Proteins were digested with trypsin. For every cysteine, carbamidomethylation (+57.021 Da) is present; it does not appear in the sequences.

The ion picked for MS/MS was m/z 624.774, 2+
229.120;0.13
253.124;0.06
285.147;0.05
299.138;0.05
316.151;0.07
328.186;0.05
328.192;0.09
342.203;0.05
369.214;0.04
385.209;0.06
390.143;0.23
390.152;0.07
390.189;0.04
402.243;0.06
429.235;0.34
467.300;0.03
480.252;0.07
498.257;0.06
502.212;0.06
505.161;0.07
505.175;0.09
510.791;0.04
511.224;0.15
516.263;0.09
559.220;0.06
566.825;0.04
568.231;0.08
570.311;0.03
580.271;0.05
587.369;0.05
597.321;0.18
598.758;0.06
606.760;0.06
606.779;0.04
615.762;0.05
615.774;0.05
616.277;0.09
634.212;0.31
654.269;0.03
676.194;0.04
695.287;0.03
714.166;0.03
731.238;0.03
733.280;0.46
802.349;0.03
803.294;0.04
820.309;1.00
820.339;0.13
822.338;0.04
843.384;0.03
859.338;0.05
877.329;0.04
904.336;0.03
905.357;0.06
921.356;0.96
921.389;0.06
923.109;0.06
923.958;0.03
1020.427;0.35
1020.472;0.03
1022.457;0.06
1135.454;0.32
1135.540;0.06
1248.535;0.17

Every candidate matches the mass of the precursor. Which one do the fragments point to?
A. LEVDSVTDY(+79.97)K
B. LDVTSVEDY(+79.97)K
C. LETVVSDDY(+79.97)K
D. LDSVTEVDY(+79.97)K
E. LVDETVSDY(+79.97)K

Choose B, LDVTSVEDY(+79.97)K.

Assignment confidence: 99%
Peaks accounted for: b2 229.120; int. DVT 316.151; b3 328.186; y2 390.143; b4 429.235; b5-H2O 498.257; y8-NH3^2 502.212; y3 505.175; b5 516.263; y9-H2O^2 559.220; y9^2 568.231; b6-H2O 597.321; prec-H2O^2 615.762; y4 634.212; y5 733.280; y6-NH3 803.294; y6 820.309; y7-NH3 904.336; y7 921.356; y8 1020.427; y9 1135.454; prec 1248.535